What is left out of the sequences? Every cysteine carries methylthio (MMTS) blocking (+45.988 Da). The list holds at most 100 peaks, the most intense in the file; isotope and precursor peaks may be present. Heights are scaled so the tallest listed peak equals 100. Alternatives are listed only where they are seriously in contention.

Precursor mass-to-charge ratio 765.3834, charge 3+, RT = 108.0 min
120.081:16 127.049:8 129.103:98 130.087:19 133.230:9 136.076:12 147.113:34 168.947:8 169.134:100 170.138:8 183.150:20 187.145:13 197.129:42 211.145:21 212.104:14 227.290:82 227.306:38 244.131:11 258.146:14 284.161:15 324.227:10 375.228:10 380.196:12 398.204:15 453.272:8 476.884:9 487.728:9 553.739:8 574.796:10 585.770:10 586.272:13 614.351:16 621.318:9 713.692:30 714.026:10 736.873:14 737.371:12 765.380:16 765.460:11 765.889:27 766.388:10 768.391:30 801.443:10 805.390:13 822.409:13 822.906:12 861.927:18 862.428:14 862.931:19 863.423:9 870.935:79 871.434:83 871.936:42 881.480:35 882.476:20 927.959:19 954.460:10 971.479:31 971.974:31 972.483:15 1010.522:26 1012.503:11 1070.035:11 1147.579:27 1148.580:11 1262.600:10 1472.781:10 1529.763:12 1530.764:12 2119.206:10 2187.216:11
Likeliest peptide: GVPVSNPNGPLDHELFLLCAR
Confidence in the match: near certain
Mods: only the fixed ones | Formula: C101H160N28O29S2 | Calculated mass: 2293.1347 Da | Precursor mass error: -2.8 ppm | Backbone bonds with an ion: 11 of 20 | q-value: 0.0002 | Observed mass: 2293.128 Da | Order taken from the database: G1-V4, P7-N8, P10-L11, L17-R21
Peak annotations: 120.08 (imm. F), 129.10 (a2), 284.16 (internal PVS), 380.20 (internal HEL), 398.20 (internal PVSN), 621.32 (y5), 736.87 (y12^2), 737.37 (y12^2 iso1), 768.39 (y6), 805.39 (b9-NH3), 822.41 (b9), 861.93 (y15-H2O^2), 862.43 (y15-H2O^2 iso1), 862.93 (y15-H2O^2 iso2), 870.94 (y15^2), 871.43 (y15^2 iso1), 871.94 (y15^2 iso2), 881.48 (y7), 927.96 (y16^2), 971.48 (y17^2), 971.97 (y17^2 iso1), 972.48 (y17^2 iso2), 1010.52 (y8), 1012.50 (y18-NH3^2), 1147.58 (b12), 1148.58 (b12 iso1), 1262.60 (y10), 1529.76 (y13), 1530.76 (y13 iso1)

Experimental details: Biological source: Arabidopsis thaliana. The peptides come from proteins digested with trypsin. The fragmentation method was HCD, and the measurements were made on Orbitrap Exploris 480.